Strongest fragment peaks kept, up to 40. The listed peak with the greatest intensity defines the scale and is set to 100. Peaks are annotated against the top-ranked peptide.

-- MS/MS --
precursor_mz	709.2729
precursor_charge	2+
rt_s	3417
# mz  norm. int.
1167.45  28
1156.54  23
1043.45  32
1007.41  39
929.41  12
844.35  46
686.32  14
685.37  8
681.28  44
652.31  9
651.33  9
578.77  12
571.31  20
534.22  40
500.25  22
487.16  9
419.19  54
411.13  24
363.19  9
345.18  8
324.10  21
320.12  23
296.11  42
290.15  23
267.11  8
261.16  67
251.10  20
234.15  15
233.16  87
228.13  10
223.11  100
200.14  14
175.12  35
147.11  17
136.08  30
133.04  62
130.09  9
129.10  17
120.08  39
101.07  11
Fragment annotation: 175.12: y1 +R; 290.15: y2 +D; 419.19: y3 +E; 534.22: y4 +N(deam); 681.28: y5 +F; 844.35: y6 +Y; 1007.41: y7 +Y; 1167.45: y8 +C(cam); 251.10: b2 +SY; 411.13: b3 +C(cam); 223.11: a2; 296.11: int. YC(cam)-CO; 324.10: int. YC(cam); 487.16: int. YC(cam)Y; 120.08: immonium F; 133.04: immonium C(cam); 136.08: immonium Y
Top hit: SYC(cam)YYFN(deam)EDR (0.99)
Modifications: carbamidomethylation on C3 and deamidation on N7; Calculated monoisotopic mass: 1416.5292 Da; Mass error: +1.4 ppm; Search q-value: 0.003; Protein: Lithostathine-1-alpha (REG1A, P05451); Residues: 45-54; Protein's organism: Homo sapiens; Measured neutral mass: 1416.531 Da; Residues the ladder does not order: S1-Y2

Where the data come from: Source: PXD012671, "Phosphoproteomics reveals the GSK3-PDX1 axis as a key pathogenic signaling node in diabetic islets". Organisms in this study: Homo sapiens and Mus musculus. Peptides were generated by digestion with trypsin. MS/MS on Q Exactive, fragmentation by HCD.